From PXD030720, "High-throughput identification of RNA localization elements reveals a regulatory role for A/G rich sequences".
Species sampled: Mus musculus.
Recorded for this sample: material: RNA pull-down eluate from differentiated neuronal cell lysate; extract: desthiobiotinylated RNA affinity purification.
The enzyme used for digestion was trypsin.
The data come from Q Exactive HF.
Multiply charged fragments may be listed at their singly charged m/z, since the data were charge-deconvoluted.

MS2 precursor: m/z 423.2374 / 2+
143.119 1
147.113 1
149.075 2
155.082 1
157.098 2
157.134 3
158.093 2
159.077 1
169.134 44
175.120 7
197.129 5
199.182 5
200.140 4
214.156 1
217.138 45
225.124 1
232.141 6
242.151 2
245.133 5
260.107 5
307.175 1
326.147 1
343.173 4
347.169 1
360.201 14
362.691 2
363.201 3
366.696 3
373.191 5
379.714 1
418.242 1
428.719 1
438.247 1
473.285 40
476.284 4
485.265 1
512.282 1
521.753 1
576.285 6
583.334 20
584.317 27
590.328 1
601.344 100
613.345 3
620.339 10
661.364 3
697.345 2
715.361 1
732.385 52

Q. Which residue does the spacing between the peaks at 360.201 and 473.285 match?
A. A gap of 113.084 fits leucine or isoleucine (L/I), residue mass 113.084.

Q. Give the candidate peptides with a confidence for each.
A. IMQLQGR
Confidence in the match: 0.99

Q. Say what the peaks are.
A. y1-NH3 (158.093) | y1 (175.120) | int(QL-CO) (214.156) | a2 (217.138) | y2 (232.141) | int(QL) (242.151) | b2 (245.133) | int(MQ) (260.107) | y3-NH3 (343.173) | y3 (360.201) | y6^2 (366.696) | b3 (373.191) | y4 (473.285) | y5-NH3 (584.317) | y5 (601.344) | y6-NH3 (715.361) | y6 (732.385)

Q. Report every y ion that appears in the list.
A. y1, y2, y3, y4, y5 and y6.

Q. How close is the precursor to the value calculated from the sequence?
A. Calculated m/z: 423.2367; error: +1.6 ppm.

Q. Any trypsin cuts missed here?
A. None present.